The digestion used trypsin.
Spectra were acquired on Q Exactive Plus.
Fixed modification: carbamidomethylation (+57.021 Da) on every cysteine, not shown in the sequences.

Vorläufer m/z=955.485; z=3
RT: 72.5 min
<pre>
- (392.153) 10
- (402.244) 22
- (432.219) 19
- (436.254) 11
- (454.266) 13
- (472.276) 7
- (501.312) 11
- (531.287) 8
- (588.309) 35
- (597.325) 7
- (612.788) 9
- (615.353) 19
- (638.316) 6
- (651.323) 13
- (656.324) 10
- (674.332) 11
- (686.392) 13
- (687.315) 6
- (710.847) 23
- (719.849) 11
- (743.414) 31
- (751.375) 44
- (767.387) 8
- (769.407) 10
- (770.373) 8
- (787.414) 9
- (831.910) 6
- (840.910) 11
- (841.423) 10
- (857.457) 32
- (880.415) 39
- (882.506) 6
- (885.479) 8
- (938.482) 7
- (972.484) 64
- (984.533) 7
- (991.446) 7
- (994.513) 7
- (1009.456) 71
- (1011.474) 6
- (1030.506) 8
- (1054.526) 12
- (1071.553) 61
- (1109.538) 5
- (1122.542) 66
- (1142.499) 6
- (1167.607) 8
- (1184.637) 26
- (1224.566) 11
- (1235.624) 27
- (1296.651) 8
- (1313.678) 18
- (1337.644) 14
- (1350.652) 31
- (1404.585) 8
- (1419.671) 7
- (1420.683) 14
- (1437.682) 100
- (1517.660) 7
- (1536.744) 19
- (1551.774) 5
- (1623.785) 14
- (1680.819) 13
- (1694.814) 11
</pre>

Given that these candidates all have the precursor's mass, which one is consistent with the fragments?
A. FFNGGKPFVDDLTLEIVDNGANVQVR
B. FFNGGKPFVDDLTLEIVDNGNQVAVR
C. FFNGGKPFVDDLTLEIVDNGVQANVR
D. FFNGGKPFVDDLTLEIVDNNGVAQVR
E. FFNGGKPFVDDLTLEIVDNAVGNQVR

The peptide is FFNGGKPFVDDLTLEIVDNGANVQVR (A). Matched ions (b and y): 20 for A, 17 for B, 17 for C, 17 for D and 17 for E.

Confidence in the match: 90%
Annotated peaks:
402.24	y3
501.31	y4
612.79	b11²⁺
615.35	y5
651.32	b6
686.39	y6
710.85	b13-H2O²⁺
719.85	b13²⁺
743.41	y7
767.39	b14-H2O²⁺
831.91	b15-H2O²⁺
840.91	b15²⁺
857.46	y8
938.48	b17-NH3²⁺
972.48	y9
994.51	b9
1054.53	y10-NH3
1071.55	y10
1109.54	b10
1167.61	y11-NH3
1184.64	y11
1224.57	b11
1296.65	y12-NH3
1313.68	y12
1337.64	b12
1420.68	b13-H2O
1551.77	b14
1680.82	b15